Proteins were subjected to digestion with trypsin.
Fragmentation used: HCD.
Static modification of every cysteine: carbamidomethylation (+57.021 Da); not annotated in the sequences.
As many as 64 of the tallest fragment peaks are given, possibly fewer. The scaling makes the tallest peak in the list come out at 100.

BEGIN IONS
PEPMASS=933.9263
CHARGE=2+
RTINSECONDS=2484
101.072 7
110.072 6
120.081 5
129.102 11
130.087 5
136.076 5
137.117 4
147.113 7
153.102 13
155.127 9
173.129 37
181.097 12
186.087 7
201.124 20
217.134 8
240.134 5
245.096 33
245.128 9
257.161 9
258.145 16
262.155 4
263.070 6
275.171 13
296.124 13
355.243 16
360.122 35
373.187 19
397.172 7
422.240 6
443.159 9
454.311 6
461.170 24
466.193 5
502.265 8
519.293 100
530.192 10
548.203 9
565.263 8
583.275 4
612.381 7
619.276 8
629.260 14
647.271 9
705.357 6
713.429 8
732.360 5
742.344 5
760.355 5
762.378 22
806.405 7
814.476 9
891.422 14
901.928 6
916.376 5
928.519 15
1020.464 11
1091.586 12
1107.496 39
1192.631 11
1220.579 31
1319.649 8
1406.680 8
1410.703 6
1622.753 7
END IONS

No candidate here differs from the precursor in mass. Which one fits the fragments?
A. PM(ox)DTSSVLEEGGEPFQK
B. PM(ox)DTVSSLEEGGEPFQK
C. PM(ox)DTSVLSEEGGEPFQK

Answer: C (PM(ox)DTSVLSEEGGEPFQK).

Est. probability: 0.99
Matched peaks: 101.072 imm(Q), 120.081 imm(F), 129.102 y1-18, 130.087 y1-17, 147.113 y1, 173.129 int. LS-28, 181.097 b2-64, 201.124 int. LS, 217.134 int. PF-28, 245.096 b2, 245.128 int. PF, 257.161 y2-18, 258.145 y2-17, 263.070 int. M(ox)D, 275.171 y2, 296.124 b3-64, 360.122 b3, 373.187 int. PFQ, 397.172 b4-64, 422.240 y3, 443.159 b4-18, 461.170 b4, 502.265 y4-17, 519.293 y4, 530.192 b5-18, 548.203 b5, 583.275 b6-64, 619.276 a6, 629.260 b6-18, 647.271 b6, 705.357 y6, 732.360 a7, 742.344 b7-18, 760.355 b7, 762.378 y7, 891.422 y8, 901.928 precursor-64^2, 1020.464 y9, 1107.496 y10, 1220.579 y11, 1319.649 y12, 1406.680 y13, 1622.753 y15